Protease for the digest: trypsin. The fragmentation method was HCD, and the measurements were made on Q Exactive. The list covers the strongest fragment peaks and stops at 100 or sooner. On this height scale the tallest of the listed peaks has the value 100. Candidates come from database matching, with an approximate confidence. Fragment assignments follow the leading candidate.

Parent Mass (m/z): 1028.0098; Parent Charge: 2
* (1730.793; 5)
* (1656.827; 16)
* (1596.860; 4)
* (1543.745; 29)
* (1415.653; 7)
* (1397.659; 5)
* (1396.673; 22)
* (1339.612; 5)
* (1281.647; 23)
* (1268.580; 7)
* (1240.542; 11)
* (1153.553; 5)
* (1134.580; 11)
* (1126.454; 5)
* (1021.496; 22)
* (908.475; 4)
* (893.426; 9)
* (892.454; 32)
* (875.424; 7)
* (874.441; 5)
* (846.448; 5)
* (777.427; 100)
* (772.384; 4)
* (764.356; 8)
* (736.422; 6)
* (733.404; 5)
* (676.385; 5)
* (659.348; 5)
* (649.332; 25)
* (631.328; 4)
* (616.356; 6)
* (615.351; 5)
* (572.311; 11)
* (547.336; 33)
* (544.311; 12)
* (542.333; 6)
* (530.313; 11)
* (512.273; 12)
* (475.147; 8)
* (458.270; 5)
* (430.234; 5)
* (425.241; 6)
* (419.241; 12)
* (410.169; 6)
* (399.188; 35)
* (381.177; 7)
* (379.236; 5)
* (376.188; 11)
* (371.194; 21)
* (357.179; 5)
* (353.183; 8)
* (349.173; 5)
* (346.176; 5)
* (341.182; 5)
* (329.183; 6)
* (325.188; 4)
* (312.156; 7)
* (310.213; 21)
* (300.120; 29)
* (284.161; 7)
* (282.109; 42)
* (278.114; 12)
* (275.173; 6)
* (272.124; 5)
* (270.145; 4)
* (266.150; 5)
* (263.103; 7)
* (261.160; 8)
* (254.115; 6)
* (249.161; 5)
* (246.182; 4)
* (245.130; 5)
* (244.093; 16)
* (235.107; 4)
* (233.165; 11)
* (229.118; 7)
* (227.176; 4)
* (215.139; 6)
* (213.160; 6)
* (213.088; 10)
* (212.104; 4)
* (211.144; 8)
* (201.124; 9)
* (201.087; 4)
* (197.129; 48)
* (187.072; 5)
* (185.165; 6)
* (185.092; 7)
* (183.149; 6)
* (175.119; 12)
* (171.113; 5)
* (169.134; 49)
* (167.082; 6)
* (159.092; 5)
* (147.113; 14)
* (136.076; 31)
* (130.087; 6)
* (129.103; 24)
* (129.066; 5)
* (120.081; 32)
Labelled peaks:
147.11: y1
547.34: y4
676.39: y5
777.43: y6
892.45: y7
1021.50: y8
1134.58: y9
1281.65: y10
1396.67: y11
1543.75: y12
1656.83: y13
300.12: b3
399.19: b4
512.27: b5
659.35: b6
129.10: y1-H2O
130.09: y1-NH3
530.31: y4-NH3
874.44: y7-H2O
875.42: y7-NH3
282.11: b3-H2O
381.18: b4-H2O
272.12: a3
371.19: a4
167.08: SP-H2O internal
169.13: PV-CO internal
185.09: SP internal
185.17: VL-CO internal
197.13: PV internal
213.16: VL internal
233.17: LF-CO internal
235.11: FD-CO internal
245.13: PF internal
261.16: LF internal
263.10: FD internal
266.15: SPV-H2O internal
284.16: SPV internal
310.21: PVL internal
376.19: LFD internal
410.17: FDF internal
572.31: PVLFD internal
120.08: Imm-F
Top hit: DSPVLFDFIEDTEPFRK
P(correct): 99%
PTMs: none | Monoisotopic mass: 2053.9997 Da | Precursor mass error: +2.6 ppm | Intensity explained: 65% | Backbone bonds with an ion: 12 of 16 | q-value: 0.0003 | Precursor neutral mass: 2054.005 Da | Order taken from the database: D1-P3, P14-R16